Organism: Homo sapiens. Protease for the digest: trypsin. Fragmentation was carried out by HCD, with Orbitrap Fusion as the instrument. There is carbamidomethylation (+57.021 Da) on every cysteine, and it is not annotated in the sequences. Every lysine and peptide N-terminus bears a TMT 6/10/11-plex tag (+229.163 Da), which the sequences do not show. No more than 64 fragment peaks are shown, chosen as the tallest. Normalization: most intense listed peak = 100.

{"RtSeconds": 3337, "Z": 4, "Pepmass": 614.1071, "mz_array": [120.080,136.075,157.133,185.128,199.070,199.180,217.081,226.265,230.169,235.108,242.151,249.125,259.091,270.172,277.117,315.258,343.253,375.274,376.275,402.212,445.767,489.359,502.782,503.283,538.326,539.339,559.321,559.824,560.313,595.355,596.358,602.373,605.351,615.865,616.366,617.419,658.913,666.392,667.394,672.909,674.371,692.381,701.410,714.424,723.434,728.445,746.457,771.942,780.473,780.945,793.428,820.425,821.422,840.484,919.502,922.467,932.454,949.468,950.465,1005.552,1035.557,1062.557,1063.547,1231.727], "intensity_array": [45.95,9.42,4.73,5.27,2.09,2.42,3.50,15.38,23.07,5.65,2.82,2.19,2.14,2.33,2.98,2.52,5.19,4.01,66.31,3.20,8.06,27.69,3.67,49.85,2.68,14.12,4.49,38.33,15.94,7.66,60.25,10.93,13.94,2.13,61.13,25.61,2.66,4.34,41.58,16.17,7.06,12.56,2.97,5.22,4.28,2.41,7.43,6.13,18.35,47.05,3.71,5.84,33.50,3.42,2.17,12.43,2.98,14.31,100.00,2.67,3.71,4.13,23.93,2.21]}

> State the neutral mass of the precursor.
That works out to 2452.399 Da: (m/z − 1.00728) × 4.

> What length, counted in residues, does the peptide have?
A total of 16 residues.

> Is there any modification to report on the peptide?
No, none.

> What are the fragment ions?
120.08: imm(F), 157.13: internal-AL-CO, 185.13: internal-AL, 199.07: internal-TD-H2O, 217.08: internal-TD, 230.17: cleaved tag, 242.15: internal-GAL, 277.12: internal-FE, 376.28: y1, 445.77: b4^2, 489.36: y2, 503.28: b5^2, 559.82: b6^2, 616.37: b7^2, 617.42: y4, 672.91: b8^2, 714.42: b9-H2O^2, 723.43: b9^2, 728.45: y5-H2O, 746.46: y5, 771.94: b10-H2O^2, 780.95: b10^2, 1005.55: b5, 1231.73: b7

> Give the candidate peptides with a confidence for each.
TSKDDLLLTDFEGALK - 0.99

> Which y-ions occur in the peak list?
y1, y2, y4 and y5.

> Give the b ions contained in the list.
b4, b5, b6, b7, b8, b9 and b10.

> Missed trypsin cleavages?
No cut occurred after K3, so the count is 1.